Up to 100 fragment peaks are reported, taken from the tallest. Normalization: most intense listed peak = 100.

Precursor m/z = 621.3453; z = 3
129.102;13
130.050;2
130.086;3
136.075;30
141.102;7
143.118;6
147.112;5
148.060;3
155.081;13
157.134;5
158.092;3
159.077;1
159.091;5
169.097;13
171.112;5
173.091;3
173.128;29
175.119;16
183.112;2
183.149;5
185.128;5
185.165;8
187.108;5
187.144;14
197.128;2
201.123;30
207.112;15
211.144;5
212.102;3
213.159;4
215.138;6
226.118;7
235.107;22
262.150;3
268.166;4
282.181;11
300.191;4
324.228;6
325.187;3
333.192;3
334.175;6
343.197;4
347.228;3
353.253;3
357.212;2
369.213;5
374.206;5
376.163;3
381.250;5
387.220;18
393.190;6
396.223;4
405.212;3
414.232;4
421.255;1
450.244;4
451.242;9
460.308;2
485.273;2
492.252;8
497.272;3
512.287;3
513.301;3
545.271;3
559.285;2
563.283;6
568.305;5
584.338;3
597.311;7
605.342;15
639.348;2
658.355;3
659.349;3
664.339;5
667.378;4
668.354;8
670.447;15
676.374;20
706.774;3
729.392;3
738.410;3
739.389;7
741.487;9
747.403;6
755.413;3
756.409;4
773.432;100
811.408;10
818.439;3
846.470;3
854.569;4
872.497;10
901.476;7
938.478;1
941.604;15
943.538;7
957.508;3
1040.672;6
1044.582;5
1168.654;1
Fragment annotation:
- 136.075: immonium Y
- 141.102: internal PA-CO
- 143.118: internal AV-CO
- 155.081: internal AT-H2O
- 157.134: internal AL-CO
- 158.092: y1-NH3
- 159.077: internal AS
- 169.097: internal PA
- 171.112: internal AV
- 173.091: internal AT
- 175.119: y1
- 185.128: internal AL
- 185.165: internal LV-CO
- 197.128: internal VP
- 207.112: a2
- 213.159: internal LV
- 235.107: b2
- 262.150: y2
- 268.166: internal AVP
- 282.181: internal PAL
- 334.175: b3
- 343.197: internal ASAL
- 357.212: internal LAAT
- 369.213: internal TAVP
- 376.163: y3-NH3
- 381.250: internal VPAL
- 387.220: y7^2
- 393.190: y3
- 405.212: b4
- 512.287: internal PALVM
- 545.271: b6-H2O
- 563.283: b6
- 605.342: y5
- 658.355: b7-H2O
- 659.349: y6-NH3
- 729.392: b8-H2O
- 747.403: b8
- 756.409: y7-NH3
- 773.432: y7
- 818.439: b9
- 872.497: y8
- 901.476: b10-H2O
- 943.538: y9
- 1044.582: y10
ID: YAVASALAATAVPALVMSR
ID confidence: 0.99
Other candidates: none
Formula: C83H140N22O24S; Cleavages seen: 13 of 18

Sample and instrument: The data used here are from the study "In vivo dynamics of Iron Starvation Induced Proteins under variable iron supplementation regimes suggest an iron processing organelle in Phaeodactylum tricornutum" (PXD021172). The sample under study is from Phaeodactylum tricornutum. Enzyme: trypsin. The spectra were recorded on Q Exactive Plus.